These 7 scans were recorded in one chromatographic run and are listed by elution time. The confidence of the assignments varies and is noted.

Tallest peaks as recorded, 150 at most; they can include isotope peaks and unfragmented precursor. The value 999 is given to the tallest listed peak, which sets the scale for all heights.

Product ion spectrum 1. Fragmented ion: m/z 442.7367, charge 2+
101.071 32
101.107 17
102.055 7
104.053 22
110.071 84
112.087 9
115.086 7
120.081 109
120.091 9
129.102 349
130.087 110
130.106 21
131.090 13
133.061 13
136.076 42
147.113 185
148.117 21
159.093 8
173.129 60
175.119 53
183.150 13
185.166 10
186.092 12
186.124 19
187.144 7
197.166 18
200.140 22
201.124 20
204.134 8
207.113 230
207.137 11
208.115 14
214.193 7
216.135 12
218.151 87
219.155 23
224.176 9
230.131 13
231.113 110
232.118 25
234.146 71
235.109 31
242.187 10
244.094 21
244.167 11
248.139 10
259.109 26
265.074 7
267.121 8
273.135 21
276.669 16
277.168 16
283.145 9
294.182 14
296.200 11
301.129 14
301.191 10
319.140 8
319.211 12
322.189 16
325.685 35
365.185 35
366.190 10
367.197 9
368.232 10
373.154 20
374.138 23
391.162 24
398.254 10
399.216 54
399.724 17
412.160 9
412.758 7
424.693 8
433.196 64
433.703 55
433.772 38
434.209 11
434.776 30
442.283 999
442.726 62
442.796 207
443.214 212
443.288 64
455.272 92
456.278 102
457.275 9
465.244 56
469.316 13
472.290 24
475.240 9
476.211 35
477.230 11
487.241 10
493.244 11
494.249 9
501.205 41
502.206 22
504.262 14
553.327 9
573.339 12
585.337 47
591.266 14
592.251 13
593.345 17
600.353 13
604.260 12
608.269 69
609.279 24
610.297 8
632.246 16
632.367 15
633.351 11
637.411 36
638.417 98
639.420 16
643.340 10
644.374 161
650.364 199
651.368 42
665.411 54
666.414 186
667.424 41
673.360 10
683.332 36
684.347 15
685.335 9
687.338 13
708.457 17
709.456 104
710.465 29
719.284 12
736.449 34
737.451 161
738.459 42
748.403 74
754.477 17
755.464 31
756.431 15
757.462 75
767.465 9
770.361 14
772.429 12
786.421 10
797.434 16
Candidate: SFGKGNFK
Probability correct: 90%
Lower-ranked matches: none found
Error: +4.1 ppm; Explained intensity: 24%; Protein match: 4-hydroxyphenylpyruvate dioxygenase (Celly_1077, F0REV1)
Identified fragments: y1-H2O 129.10, a2 207.11, y6 650.36, y1 147.11, y1-NH3 130.09, immonium F 120.08, y4 465.24, y7^2 399.22, y6 isotope 651.37, y6^2 325.69, b2 235.11, y1 isotope 148.12, y1-H2O isotope 130.11, y5 593.35, immonium K 101.11, y7 797.43, a2 isotope 208.12, y2 294.18, y1-NH3 isotope 131.09, internal-GNF 319.14
Looks chimeric with: RLQGPLAK [z=2] - y2 218.15, b3 398.25, b4 455.27, b6 665.41, b7 736.45

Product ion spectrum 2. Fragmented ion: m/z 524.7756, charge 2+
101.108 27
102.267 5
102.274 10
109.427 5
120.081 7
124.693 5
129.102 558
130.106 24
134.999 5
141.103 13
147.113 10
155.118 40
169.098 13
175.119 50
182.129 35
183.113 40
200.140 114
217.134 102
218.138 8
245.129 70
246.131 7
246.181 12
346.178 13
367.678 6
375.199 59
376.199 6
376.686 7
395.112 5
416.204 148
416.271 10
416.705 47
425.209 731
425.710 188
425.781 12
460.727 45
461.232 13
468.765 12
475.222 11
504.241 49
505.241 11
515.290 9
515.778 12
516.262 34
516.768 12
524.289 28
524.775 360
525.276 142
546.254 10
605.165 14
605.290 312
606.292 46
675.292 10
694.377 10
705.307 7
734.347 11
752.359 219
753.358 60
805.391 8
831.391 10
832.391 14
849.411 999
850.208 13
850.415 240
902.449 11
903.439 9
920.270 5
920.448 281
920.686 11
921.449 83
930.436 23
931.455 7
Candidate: KAMSNIEGAK
Probability correct: 40%
Lower-ranked matches: other (prob. 60%)
Identified fragments: y8 849.41, y8^2 425.21, y1-H2O 129.10, prec^2 524.78, y9 920.45, y8 isotope 850.42, y8^2 isotope 425.71, b8^2 416.20, prec^2 isotope 525.28, b2 200.14, y9 isotope 921.45, b8^2 isotope 416.71, y9^2 460.73, b2-NH3 183.11, b2-H2O 182.13, prec-NH3^2 516.26, a1 101.11, y1-H2O isotope 130.11, y8-NH3 832.39, y9^2 isotope 461.23, prec-NH3^2 isotope 516.77, y1 147.11

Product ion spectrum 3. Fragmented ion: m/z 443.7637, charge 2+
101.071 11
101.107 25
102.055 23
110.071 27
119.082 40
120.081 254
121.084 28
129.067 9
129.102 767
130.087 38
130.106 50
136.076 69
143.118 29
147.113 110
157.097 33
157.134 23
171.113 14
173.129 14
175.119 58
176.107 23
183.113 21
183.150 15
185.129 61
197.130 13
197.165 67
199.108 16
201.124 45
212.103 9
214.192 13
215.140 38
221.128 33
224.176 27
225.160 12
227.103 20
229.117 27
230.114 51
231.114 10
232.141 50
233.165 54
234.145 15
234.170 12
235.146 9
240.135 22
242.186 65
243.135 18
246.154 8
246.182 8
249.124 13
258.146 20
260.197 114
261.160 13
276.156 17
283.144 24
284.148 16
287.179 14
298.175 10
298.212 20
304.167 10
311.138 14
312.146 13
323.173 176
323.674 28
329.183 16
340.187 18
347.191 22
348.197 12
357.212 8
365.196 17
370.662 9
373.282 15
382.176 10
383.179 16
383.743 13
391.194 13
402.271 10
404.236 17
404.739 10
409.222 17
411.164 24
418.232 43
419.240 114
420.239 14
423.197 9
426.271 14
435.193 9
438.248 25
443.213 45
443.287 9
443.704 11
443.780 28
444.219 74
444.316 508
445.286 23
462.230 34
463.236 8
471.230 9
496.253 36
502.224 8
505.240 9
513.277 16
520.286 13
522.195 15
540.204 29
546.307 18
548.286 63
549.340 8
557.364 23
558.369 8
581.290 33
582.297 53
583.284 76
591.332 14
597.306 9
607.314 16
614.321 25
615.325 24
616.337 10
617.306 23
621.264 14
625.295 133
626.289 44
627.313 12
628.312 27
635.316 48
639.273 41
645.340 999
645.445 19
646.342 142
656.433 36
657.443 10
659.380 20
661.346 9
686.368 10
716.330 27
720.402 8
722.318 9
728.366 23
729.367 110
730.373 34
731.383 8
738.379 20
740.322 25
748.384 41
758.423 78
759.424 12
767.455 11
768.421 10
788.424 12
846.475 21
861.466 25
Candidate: KIPELMR
Probability correct: 85%
Lower-ranked matches: other (prob. 15%)
Error: +2.5 ppm; Explained intensity: 28%; Protein match: Sec-independent protein translocase protein TatA (tatA, F0RHD1)
Identified fragments: y5 645.34, y5^2 323.17, y5 isotope 646.34, y3 419.24, y6 758.42, b2 242.19, y4 548.29, y1 175.12, y5^2 isotope 323.67, y5-NH3 628.31, b2-H2O 224.18, a1 101.11, immonium E 102.06, internal-IPE 340.19, y3 isotope 420.24, a2 214.19, y6 isotope 759.42, b2-NH3 225.16, internal-PELM 471.23
Looks chimeric with: GVFYAAEK [z=2] - y1 147.11, b2 157.10, y2 276.16, b3 304.17, y3 347.19, y4 418.23, y5 581.29, y6 728.37

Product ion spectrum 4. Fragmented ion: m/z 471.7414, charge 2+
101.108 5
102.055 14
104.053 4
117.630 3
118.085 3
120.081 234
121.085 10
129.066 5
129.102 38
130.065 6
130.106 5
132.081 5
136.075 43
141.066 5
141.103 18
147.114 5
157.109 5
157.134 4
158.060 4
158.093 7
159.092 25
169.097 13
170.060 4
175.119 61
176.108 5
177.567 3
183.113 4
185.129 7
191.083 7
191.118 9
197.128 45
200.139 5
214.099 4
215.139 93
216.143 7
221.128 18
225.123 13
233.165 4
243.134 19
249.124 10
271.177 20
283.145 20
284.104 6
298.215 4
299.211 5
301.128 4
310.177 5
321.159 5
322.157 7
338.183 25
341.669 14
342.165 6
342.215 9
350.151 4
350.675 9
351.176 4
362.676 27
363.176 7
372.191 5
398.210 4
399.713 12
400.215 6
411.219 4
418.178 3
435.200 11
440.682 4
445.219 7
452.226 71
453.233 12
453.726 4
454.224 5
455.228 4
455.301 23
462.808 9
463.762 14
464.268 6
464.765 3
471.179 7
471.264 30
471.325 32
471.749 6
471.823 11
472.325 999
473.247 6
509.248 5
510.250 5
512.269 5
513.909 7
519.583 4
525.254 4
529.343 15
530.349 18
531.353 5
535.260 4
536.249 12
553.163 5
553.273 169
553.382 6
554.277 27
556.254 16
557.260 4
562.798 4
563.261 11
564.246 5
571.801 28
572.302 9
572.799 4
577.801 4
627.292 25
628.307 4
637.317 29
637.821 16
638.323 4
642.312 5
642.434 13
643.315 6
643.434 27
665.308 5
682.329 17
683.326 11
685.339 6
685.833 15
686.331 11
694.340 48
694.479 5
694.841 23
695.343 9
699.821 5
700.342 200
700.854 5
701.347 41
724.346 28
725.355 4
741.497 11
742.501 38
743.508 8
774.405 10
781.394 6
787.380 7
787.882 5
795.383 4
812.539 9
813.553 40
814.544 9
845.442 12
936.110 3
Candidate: ELFTNYR
Probability correct: 85%
Lower-ranked matches: other (prob. 15%)
Error: +8.0 ppm; Explained intensity: 35%; Protein match: RagB/SusD domain-containing protein (Celly_2140, F0REY6)
Identified fragments: immonium F 120.08, y5 700.34, y4 553.27, a2 215.14, y3 452.23, y1 175.12, immonium Y 136.08, y5 isotope 701.35, y4 isotope 554.28, y2 338.18, b2 243.13, internal-FT-CO 221.13, y5-H2O 682.33, a1 102.06, y5-H2O^2 341.67, b2-H2O 225.12, y3 isotope 453.23, y4-NH3 536.25, y3-NH3 435.20, immonium F isotope 121.09, internal-FT 249.12, y5^2 350.68, y1-NH3 158.09, a2 isotope 216.14, y5-NH3^2 342.17, y1-H2O 157.11, b3-H2O 372.19, y2-NH3 321.16, y6-H2O^2 398.21, y4-H2O 535.26, y5^2 isotope 351.18
Looks chimeric with: KAVLGLALR [z=2] - b2 200.14, b3 299.21, y4 472.33, y5 529.34, y6 642.43, y7 741.50, y8 812.54

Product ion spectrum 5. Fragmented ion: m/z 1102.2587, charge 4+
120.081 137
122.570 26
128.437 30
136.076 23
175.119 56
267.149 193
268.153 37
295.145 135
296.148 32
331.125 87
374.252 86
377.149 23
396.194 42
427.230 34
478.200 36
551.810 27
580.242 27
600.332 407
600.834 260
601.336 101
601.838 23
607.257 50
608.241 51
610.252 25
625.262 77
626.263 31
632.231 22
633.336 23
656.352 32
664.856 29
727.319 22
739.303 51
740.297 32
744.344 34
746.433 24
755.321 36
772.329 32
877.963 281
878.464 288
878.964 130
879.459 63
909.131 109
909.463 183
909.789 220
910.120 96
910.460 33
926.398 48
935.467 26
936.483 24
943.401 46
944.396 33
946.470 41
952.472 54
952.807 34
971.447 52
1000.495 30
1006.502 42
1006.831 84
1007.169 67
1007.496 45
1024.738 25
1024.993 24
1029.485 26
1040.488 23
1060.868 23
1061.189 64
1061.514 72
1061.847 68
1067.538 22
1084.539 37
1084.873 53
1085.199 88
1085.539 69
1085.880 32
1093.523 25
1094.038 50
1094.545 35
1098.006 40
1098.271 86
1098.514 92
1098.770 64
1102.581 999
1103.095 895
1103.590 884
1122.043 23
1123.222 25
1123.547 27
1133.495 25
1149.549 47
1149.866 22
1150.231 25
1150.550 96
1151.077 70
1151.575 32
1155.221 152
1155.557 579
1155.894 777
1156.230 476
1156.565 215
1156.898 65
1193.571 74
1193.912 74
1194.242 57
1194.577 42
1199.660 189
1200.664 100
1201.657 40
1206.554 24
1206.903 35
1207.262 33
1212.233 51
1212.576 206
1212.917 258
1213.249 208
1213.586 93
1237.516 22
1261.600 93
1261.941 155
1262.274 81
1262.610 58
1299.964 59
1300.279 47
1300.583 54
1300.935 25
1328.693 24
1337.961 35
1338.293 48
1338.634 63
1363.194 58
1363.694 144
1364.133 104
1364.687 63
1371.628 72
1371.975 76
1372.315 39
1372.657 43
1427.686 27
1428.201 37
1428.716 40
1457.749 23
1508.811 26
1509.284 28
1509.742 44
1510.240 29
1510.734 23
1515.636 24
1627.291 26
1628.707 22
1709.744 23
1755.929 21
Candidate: unassigned

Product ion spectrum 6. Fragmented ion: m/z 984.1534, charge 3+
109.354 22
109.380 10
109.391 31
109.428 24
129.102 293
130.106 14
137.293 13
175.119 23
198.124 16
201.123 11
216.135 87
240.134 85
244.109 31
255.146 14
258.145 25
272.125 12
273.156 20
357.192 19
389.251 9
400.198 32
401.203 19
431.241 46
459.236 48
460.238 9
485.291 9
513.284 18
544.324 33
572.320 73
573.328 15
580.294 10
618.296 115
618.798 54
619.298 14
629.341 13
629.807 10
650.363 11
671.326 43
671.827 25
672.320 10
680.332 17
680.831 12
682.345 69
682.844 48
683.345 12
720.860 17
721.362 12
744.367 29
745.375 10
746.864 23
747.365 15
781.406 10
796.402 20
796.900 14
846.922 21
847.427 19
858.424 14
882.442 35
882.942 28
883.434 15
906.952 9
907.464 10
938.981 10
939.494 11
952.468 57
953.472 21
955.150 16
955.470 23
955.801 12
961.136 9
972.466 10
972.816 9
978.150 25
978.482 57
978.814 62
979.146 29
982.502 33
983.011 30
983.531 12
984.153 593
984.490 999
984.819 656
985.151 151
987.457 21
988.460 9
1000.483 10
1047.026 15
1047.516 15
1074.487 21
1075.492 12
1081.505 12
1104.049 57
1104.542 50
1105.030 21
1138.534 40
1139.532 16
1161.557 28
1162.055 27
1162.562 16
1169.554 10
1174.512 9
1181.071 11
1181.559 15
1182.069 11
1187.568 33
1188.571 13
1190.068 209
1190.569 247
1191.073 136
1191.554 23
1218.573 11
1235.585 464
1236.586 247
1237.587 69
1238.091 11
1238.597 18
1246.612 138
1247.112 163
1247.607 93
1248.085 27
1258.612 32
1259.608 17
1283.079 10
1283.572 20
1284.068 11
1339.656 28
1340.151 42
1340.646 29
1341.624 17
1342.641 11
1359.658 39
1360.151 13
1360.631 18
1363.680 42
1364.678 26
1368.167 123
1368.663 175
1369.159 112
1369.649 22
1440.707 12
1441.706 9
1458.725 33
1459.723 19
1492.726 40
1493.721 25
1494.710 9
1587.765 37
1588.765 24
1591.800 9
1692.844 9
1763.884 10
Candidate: unassigned

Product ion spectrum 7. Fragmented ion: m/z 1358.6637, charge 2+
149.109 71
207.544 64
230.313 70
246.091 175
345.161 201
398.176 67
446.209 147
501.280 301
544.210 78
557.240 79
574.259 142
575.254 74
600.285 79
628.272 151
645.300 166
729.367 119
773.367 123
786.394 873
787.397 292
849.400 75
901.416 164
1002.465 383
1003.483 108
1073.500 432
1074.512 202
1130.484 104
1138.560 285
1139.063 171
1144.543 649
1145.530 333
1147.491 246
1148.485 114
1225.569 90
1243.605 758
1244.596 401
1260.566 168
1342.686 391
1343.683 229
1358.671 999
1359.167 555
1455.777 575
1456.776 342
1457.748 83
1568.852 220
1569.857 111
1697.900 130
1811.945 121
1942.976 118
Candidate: no peptide assigned
Some peaks fit a peptide that may have been co-isolated: NMVTGAAQMDGAILVVAATDGPMPQTR [z=2] - b2 246.09, b3 345.16, b4 446.21, y4 501.28, b7 645.30, y6 729.37, b8 773.37, y7 786.39, y8 901.42, y9 1002.47, y10 1073.50, y11 1144.54, b12 1147.49, y12 1243.61, b13 1260.57, y13 1342.69, y15 1568.85, y19 1942.98

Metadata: The study's record names Cellulophaga lytica and Pseudosulfitobacter pseudonitzschiae. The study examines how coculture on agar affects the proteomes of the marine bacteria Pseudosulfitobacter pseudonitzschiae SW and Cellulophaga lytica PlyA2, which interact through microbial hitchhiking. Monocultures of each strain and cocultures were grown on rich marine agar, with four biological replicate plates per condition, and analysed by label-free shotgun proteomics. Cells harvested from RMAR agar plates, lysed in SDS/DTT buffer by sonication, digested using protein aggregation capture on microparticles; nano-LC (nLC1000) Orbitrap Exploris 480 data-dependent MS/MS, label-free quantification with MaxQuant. The sample: material: cells from agar colonies; medium: RMAR agar (1.2% agar). Digest: trypsin. The instrument was Orbitrap Exploris 480, and the fragmentation method was HCD.